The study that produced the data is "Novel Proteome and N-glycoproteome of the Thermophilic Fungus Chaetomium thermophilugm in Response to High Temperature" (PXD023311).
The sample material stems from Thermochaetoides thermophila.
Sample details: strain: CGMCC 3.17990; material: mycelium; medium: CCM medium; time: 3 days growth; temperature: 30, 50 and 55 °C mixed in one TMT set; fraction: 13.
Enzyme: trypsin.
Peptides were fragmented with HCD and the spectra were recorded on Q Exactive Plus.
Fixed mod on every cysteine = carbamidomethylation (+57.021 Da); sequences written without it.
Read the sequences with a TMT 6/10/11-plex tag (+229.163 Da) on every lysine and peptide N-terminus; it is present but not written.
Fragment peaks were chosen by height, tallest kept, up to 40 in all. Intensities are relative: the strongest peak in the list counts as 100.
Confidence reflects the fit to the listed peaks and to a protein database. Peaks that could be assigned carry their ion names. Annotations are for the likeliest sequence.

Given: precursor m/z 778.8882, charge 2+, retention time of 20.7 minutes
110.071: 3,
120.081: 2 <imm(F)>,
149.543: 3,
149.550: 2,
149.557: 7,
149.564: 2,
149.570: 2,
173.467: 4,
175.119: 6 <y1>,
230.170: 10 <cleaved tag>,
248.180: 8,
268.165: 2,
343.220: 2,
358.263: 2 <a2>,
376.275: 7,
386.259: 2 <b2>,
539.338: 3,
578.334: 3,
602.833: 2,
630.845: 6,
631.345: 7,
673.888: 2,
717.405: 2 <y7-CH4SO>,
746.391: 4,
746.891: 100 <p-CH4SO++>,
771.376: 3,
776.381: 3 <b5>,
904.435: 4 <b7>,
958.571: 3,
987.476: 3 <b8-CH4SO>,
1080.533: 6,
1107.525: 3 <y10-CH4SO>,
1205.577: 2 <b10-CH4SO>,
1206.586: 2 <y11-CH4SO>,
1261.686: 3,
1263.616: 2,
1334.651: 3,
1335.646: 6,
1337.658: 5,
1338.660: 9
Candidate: GVCTEAGM(+15.99)FALR
Match probability: 90%
Modifications: oxidation on M8; Chemical formula: C63[13C]4H110N17[15N]O20S2; Theoretical neutral mass: 1555.7690 Da; Intensity explained: 57%; Backbone bonds with an ion: 4 of 11; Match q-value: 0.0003; Protein: 26S proteasome regulatory subunit 8 homolog (CTHT_0007690, G0RYS1); Species: Chaetomium thermophilum